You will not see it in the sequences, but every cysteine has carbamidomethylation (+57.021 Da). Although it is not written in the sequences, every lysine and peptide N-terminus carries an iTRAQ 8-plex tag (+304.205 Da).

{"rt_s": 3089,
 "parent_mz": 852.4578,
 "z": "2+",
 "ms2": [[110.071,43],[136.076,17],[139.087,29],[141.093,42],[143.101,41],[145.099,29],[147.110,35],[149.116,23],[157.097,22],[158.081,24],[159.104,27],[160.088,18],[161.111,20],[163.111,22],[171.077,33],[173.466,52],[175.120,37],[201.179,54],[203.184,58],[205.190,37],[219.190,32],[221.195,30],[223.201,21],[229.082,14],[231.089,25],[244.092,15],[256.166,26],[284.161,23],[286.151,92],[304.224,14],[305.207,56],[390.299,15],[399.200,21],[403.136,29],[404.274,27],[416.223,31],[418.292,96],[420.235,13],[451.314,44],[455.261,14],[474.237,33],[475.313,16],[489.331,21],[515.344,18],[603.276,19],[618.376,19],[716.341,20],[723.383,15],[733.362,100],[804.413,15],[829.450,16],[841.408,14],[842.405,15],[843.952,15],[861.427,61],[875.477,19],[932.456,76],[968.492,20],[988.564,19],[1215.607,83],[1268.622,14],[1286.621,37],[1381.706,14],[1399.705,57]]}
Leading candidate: LAEQELIETSE[Dehydrated]R
Match probability: 40%
Could also be: LAEQELIETS[Dehydrated]ER, probability 25%; LAEQELIET[Dehydrated]SER, probability 20%
Measured neutral mass: 1702.901 Da
Interpreted peaks (top candidate): 175.120 -> y1+ | 286.151 -> y2+ | 390.299 -> a1+ | 418.292 -> b1+ | 474.237 -> y4+ | 489.331 -> b2+ | 603.276 -> y5+ | 618.376 -> b3+ | 829.450 -> y7+ | 843.952 -> parent-NH3++ | 875.477 -> b5+ | 988.564 -> b6+ | 1215.607 -> y10+ | 1268.622 -> y11-H2O+ | 1286.621 -> y11+

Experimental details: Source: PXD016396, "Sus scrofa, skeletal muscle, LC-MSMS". Sample from Sus scrofa domesticus. The sample: run type: fraction series; strain: Duroc x Landrace x Large White crossbred; material: longissimus dorsi skeletal muscle; multiplexed diets: control (1.31% lysine), lysine deficiency (0.83% lysine), lysine rescue, pooled reference; fraction: 8. Proteins were digested with trypsin. Fragmentation was carried out by HCD, with Orbitrap Fusion as the instrument.